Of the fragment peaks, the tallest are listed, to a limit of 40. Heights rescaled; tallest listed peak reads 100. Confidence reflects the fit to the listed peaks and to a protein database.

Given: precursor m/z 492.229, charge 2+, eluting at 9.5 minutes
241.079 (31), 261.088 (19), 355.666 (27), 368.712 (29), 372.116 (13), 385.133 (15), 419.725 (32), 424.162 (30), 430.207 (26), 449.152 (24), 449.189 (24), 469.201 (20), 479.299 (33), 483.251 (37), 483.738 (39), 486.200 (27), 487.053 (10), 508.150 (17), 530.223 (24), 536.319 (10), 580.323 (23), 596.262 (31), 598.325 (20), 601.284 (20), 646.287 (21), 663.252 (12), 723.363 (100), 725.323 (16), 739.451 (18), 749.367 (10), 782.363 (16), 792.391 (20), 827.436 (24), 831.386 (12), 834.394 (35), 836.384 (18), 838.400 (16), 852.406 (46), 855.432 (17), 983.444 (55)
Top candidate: MEEDGFKK [0.90]
Modifications: none
Calculated monoisotopic mass: 982.4430 Da
Bond coverage: 3 of 7
From protein: Transcriptional regulator, XRE family (Fjoh_3034, A5FFG0)
Organism: Flavobacterium johnsoniae
Order taken from the database: E3-D4, G5-K8
Ions assigned: 723.363 is y6, 983.444 is precursor, 852.406 is y7, 834.394 is y7-H2O, 479.299 is y4, 261.088 is b2, 372.116 is b3-H2O

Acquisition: The sample was sourced from Flavobacterium johnsoniae. Experimental condition: medium: CYE medium. Digestion of the proteins employed trypsin. Measured on timsTOF Pro.